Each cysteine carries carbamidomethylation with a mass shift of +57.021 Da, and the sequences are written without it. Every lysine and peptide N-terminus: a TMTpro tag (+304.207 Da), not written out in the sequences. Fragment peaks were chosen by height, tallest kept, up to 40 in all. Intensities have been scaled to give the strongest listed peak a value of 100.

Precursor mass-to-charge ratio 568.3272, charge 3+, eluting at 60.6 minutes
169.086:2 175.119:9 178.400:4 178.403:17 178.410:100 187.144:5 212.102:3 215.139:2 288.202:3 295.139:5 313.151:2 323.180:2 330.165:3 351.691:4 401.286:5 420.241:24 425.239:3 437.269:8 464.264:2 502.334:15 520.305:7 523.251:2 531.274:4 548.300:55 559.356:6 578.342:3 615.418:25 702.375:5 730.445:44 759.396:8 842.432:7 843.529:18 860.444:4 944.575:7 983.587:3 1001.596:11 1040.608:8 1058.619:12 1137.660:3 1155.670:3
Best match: DQPGGTLDLTLIR, 99%
Mods: only the fixed ones | Formula: C68[13C]7H128N18[15N]2O24 | Calculated mass: 1701.9586 Da | Error: +0.7 ppm | Intensity explained: 66% | From protein: Transcription intermediary factor 1-beta (TRIM28, Q13263) | Protein positions: 732-744 | Protein's organism: Homo sapiens | Observed mass: 1701.960 Da | Specificity: one end was not made by the enzyme | Order taken from the database: none
Fragment annotation:
548.300 b(2)
730.445 y(6)
615.418 y(5)
420.241 b(1)
843.529 y(7)
502.334 y(4)
1058.619 y(10)
1001.596 y(9)
175.119 y(1)
759.396 b(5)
1040.608 y(10)-H2O
520.305 a(2)
842.432 b(6)-H2O
944.575 y(8)
702.375 b(4)
401.286 y(3)
187.144 int TL-CO
860.444 b(6)
531.274 b(2)-NH3
983.587 y(9)-H2O
1137.660 y(11)-H2O
212.102 int PGG
1155.670 y(11)
330.165 int TLD
288.202 y(2)
578.342 y(11)++
215.139 int TL
313.151 int PGGT

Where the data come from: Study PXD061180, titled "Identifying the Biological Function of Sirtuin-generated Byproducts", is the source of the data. Sample source (organism): Homo sapiens. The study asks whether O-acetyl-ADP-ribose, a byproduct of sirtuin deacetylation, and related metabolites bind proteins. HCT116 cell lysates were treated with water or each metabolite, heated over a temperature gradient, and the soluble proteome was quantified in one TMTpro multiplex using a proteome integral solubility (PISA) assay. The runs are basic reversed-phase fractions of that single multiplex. Enzyme used for proteolysis: trypsin. The spectra come from Orbitrap Fusion Lumos, and fragmentation was by HCD.